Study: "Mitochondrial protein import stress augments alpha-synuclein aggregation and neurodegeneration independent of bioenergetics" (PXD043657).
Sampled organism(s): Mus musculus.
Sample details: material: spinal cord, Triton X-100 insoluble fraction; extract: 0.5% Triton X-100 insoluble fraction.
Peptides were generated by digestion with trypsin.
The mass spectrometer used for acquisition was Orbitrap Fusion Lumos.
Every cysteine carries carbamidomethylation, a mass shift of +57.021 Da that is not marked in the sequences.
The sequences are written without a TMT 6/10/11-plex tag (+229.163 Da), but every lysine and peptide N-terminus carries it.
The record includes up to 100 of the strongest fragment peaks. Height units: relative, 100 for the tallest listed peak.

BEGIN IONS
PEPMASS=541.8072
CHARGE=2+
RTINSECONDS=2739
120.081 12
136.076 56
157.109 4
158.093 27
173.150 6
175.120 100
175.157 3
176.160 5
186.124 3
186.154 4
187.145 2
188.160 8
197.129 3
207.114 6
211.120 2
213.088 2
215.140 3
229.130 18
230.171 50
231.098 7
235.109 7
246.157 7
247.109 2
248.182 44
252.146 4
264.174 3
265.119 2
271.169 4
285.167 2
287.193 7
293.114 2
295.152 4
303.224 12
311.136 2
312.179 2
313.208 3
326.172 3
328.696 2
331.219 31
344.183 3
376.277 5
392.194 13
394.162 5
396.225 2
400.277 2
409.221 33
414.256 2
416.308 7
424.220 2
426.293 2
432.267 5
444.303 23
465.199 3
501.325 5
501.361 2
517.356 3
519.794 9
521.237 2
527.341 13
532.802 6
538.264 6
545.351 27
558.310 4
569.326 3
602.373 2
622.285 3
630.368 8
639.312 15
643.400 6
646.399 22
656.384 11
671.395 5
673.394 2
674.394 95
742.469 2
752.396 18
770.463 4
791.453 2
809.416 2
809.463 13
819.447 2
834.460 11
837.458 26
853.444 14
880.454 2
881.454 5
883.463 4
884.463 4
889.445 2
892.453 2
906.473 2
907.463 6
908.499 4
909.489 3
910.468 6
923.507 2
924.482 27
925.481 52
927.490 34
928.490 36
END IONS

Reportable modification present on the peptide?
Nope.

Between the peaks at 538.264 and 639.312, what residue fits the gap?
It works out to 101.048, which fits threonine (T) (residue mass 101.048).

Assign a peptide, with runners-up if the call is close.
TITEYAR
Conf.: 99%

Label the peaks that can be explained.
immonium Y (136.08); y1-H2O (157.11); y1-NH3 (158.09); y1 (175.12); int IT-CO (187.15); int IT-H2O (197.13); int YA-CO (207.11); int TE-H2O (213.09); int IT (215.14); y2-NH3 (229.13); whole tag (230.17); int TE (231.10); int YA (235.11); y2 (246.16); int EY-CO (265.12); int EY (293.11); a1 (303.22); int ITE-H2O (326.17); b1 (331.22); int ITE (344.18); y3-NH3 (392.19); int TEY (394.16); y3 (409.22); a2 (416.31); b2-H2O (426.29); b2 (444.30); int TEYA (465.20); a3 (517.36); y4-NH3 (521.24); b3-H2O (527.34); precursor-H2O^2 (532.80); y4 (538.26); b3 (545.35); y5-NH3 (622.29); y5 (639.31); a4 (646.40); b4-H2O (656.38); b4 (674.39); y6 (752.40); a5 (809.46); b5-H2O (819.45); b5 (837.46); b6 (908.50)

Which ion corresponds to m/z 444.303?
The m/z 444.303 peak is b2, meaning the first 2 residues (TI), charge 1+.

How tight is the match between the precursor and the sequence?
By calculation the m/z is 541.8058, which means an error of +2.6 ppm.

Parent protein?
Glycogen phosphorylase, brain form (Pygb, Q8CI94), residues 817 to 823.

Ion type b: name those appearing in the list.
b1, b2, b3, b4, b5 and b6.